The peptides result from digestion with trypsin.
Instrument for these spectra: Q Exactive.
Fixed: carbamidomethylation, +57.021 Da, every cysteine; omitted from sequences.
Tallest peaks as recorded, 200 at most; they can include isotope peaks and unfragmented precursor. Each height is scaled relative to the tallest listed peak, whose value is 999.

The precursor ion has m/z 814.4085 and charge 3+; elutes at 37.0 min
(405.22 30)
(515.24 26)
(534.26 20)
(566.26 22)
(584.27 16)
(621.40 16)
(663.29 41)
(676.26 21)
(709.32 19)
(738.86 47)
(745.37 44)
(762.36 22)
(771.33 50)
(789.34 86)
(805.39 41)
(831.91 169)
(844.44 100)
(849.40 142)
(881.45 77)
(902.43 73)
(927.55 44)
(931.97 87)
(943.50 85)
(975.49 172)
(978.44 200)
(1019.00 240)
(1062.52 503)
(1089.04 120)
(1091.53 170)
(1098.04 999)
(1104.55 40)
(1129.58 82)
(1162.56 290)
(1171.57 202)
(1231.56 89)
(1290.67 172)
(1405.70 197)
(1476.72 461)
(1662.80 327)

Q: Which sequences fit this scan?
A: {"VFASSSTVSVADKAIESVEETER": "99%"}

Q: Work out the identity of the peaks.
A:
- y4, 534.26
- y5, 663.29
- y6, 762.36
- y7, 849.40
- y8, 978.44
- y9, 1091.53
- y10, 1162.56
- y11, 1290.67
- y12, 1405.70
- y13, 1476.72
- y13++, 738.86
- y15, 1662.80
- y15++, 831.91
- y16++, 881.45
- y17++, 931.97
- y18++, 975.49
- y20++, 1062.52
- y21++, 1098.04
- y22++, 1171.57
- b4, 405.22
- b20++, 1019.00
- y21-H2O++, 1089.04

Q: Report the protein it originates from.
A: Probable plastid-lipid-associated protein 1, chloroplastic (PAP1, O81439), residues 71 to 93 (shared; other genes: 1).

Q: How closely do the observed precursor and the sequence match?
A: Expected m/z 814.4063; deviation +2.8 ppm.

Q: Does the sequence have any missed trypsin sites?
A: 1, located after K13.

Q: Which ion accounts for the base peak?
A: m/z 1098.04 is labelled y21++, which refers to the last 21 residues (ASSSTVSVADKAIESVEETER), charge 2+.